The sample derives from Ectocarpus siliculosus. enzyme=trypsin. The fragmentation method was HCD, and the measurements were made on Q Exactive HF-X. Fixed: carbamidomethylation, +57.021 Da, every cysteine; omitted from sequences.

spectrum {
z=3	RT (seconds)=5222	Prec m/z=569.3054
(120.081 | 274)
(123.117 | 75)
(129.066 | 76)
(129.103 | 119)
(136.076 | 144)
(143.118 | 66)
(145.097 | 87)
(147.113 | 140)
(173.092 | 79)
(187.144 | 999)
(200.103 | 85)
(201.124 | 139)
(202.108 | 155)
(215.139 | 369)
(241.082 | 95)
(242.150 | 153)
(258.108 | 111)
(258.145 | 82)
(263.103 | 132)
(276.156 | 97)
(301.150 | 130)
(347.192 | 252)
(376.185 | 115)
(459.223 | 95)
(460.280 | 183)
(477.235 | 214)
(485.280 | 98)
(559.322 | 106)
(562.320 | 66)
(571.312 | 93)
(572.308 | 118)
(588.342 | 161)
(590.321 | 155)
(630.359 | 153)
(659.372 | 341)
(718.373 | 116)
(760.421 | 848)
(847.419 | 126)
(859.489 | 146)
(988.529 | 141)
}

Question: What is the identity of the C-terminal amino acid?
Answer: The residue is lysine (K).

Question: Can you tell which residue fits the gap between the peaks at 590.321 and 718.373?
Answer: The distance between the peaks is 128.052, which fits the residue mass of glutamine (Q), 128.059.

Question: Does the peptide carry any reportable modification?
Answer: No modifications to list.

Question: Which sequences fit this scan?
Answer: TLFDLQEVTAQIAEK - firm, 99%

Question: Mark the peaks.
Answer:
m/z 120.081: F immonium
m/z 129.103: y1-H2O
m/z 145.097: internal-TA-CO
m/z 147.113: y1
m/z 173.092: internal-TA
m/z 187.144: a2
m/z 200.103: internal-AQ
m/z 201.124: internal-VT
m/z 215.139: b2
m/z 242.150: internal-LQ
m/z 258.108: internal-QE
m/z 258.145: y2-H2O
m/z 263.103: internal-FD
m/z 276.156: y2
m/z 301.150: internal-TAQ
m/z 347.192: y3
m/z 376.185: internal-LFD
m/z 459.223: b4-H2O
m/z 460.280: y4
m/z 477.235: b4
m/z 562.320: a5
m/z 571.312: y5-NH3
m/z 572.308: b5-H2O
m/z 590.321: b5
m/z 659.372: y6
m/z 718.373: b6
m/z 760.421: y7
m/z 847.419: b7
m/z 859.489: y8
m/z 988.529: y9